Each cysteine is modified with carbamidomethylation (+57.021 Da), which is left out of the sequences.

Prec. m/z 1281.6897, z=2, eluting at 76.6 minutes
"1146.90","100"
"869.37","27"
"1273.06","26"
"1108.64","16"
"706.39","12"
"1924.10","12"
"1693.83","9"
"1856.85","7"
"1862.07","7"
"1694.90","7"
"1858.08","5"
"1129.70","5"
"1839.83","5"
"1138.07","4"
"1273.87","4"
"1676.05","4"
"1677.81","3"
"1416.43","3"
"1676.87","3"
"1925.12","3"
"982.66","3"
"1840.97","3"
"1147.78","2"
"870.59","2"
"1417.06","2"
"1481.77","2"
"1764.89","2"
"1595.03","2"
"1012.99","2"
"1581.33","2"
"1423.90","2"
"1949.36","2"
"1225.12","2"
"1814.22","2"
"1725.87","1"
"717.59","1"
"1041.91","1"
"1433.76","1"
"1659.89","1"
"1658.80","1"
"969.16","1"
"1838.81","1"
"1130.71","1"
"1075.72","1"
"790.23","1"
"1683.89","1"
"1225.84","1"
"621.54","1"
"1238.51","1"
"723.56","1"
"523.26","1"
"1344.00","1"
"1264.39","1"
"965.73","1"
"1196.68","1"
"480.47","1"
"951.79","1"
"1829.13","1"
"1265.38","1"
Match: NGVPIGTPTPLSWLFIYPEGIYK - almost certain, 99%
Modified residues: none; Precursor error: +3.1 ppm; Matched intensity: 61%; Bond coverage: 6 of 22; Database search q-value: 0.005; Neutral mass: 2561.365 Da; Residues the ladder does not order: N1-V3, P4-T7, P8-L14, P18-K23
Peak labels: 706.39 y6, 869.37 y7, 982.66 y8, 1129.70 y9, 1130.71 y9+i, 1146.90 y20^2, 1676.05 b16-H2O, 1693.83 b16, 1694.90 b16+i, 1839.83 b17-NH3, 1840.97 b17-NH3+i, 1856.85 b17, 1924.10 y16, 1925.12 y16+i

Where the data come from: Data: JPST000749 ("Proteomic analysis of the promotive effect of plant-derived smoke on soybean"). Conditions of this sample: organism: Glycine max (soybean). Digest: trypsin. Acquisition instrument: LTQ Orbitrap. Fragment tolerance: 0.5 m/z.